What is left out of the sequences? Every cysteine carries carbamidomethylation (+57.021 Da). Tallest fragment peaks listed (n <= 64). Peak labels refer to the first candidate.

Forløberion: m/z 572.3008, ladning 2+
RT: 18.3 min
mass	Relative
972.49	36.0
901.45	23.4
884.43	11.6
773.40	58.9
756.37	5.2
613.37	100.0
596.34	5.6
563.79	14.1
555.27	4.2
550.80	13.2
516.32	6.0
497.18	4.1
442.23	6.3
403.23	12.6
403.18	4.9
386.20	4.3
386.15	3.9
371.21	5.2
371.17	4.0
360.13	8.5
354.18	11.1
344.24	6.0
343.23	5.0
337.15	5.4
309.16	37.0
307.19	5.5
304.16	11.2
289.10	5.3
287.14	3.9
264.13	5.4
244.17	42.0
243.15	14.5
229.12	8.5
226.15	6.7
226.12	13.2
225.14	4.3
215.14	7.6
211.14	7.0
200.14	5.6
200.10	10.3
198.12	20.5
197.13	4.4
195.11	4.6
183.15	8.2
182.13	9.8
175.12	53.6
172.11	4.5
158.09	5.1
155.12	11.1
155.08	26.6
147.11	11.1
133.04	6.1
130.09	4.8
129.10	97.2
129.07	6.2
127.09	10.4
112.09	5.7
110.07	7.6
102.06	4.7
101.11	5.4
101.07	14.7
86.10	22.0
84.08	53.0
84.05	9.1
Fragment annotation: 84.05 [Imm-E-H2O] | 84.08 [Imm-K-NH3] | 86.10 [Imm-L/I] | 101.07 [Imm-Q] | 101.11 [Imm-K] | 102.06 [Imm-E] | 112.09 [Imm-R-NH3] | 133.04 [Imm-C(cam)] | 158.09 [y1-NH3] | 172.11 [b1] | 175.12 [y1] | 183.15 [internal-PI-CO] | 200.10 [internal-AQ] | 211.14 [internal-PI] | 225.14 [b2-H2O] | 226.12 [b2-NH3] | 229.12 [internal-VE] | 243.15 [b2] | 287.14 [y2-NH3] | 289.10 [internal-QC] | 304.16 [y2] | 307.19 [y5++] | 354.18 [b3-NH3] | 360.13 [internal-AQC] | 371.17 [internal-CPI] | 386.15 [internal-QCP] | 386.20 [y3-NH3] | 403.23 [y3] | 442.23 [y7-H2O++] | 516.32 [y4] | 563.79 [parent-NH3++] | 596.34 [y5-NH3] | 613.37 [y5] | 756.37 [y6-NH3] | 773.40 [y6] | 884.43 [y7-NH3] | 901.45 [y7] | 972.49 [y8]
Possible identities: {"(carb)-KAQCPIVER": "99%"}
PTMs: carbamylation on the N-terminus | Mass error: +0.4 ppm | Cleavages seen: 8 of 8 | From protein: Small ribosomal subunit protein uS7 (RPS5, P46782) | Organism: Homo sapiens

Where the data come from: Origin (species): Homo sapiens. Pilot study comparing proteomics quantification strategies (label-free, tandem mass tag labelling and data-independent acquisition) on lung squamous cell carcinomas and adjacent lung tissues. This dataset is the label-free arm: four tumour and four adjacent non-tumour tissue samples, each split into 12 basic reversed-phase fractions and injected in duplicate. Sample conditions: material: lung tissue; clinical group: lung squamous cell carcinoma tumor; method: label-free LC-MS/MS, Q Exactive, basic reversed-phase fractionation; fraction: bRPLC fraction 12. Protease for the digest: trypsin. MS/MS fragmentation: HCD.